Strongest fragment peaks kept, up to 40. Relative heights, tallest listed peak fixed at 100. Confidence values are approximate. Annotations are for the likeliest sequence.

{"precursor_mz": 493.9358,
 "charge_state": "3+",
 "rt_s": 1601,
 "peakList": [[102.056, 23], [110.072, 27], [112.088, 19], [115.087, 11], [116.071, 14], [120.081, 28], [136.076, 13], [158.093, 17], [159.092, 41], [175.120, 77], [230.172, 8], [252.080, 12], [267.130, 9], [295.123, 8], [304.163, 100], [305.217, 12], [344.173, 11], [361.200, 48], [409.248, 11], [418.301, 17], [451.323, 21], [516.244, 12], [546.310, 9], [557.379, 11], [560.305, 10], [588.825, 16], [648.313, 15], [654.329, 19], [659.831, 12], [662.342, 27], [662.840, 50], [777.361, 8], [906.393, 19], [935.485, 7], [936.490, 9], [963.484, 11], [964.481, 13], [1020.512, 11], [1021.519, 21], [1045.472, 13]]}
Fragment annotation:
m/z 175.120: y1
m/z 361.200: y2
m/z 648.313: y5
m/z 777.361: y6
m/z 906.393: y7
m/z 418.301: b1
m/z 560.305: b7++
m/z 158.093: y1-NH3
m/z 344.173: y2-NH3
m/z 1045.472: y8-NH3
m/z 557.379: b2-NH3
m/z 102.056: imm E
m/z 112.088: imm R-NH3
m/z 159.092: imm W
m/z 305.217: whole tag
Putative IDs:
1. [+304.2071]-LREESAEWR - 0.99
PTMs: a TMTpro tag on the N-terminus | Chemical formula: C58[13C]7H103N17[15N]2O20 | Backbone bonds with an ion: 6 of 8 | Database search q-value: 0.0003 | Order taken from the database: S5-E7

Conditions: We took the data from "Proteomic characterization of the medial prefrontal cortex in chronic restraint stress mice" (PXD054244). Material from Mus musculus was analysed. Experimental condition: material: medial prefrontal cortex. Protein cleavage by trypsin. For these measurements the instrument was Orbitrap Fusion Lumos.